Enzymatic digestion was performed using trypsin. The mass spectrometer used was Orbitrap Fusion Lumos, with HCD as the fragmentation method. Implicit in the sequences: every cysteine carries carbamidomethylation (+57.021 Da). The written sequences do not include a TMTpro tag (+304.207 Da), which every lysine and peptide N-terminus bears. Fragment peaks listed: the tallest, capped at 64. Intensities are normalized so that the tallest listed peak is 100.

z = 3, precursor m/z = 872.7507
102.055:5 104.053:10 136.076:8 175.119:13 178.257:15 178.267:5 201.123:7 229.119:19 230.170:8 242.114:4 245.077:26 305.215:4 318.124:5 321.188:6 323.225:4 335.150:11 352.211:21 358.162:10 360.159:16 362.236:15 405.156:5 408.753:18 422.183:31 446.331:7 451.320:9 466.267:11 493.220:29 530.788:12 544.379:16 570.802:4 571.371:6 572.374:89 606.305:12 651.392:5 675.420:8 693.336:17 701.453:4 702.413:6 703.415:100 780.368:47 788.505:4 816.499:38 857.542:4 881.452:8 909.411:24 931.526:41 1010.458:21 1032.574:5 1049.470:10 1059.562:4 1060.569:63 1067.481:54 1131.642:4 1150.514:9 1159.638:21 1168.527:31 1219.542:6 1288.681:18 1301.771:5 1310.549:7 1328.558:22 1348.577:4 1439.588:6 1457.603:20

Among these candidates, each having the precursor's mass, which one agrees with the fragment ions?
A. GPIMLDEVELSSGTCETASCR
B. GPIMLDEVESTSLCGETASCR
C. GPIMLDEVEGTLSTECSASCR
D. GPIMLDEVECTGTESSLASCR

GPIMLDEVECTGTESSLASCR, choice D. Matching the b and y ions to the spectrum gives 14 for A, 14 for B, 14 for C and 21 for D.

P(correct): 99%
Explained peaks: [(102.055, "imm E"), (104.053, "imm M"), (175.119, "y1"), (201.123, "int SL"), (229.119, "int LD"), (245.077, "int DE"), (305.215, "cleaved tag"), (318.124, "y2-17"), (335.150, "y2"), (358.162, "int LDE"), (360.159, "int MLD"), (362.236, "b1"), (405.156, "y3-17"), (422.183, "y3"), (493.220, "y4"), (544.379, "a3"), (572.374, "b3"), (606.305, "y5"), (675.420, "a4"), (693.336, "y6"), (703.415, "b4"), (780.368, "y7"), (788.505, "a5"), (816.499, "b5"), (909.411, "y8"), (931.526, "b6"), (1010.458, "y9"), (1032.574, "a7"), (1049.470, "y10-18"), (1060.569, "b7"), (1067.481, "y10"), (1131.642, "a8"), (1150.514, "y11-18"), (1159.638, "b8"), (1168.527, "y11"), (1288.681, "b9"), (1310.549, "y12-18"), (1328.558, "y12"), (1439.588, "y13-18"), (1457.603, "y13")]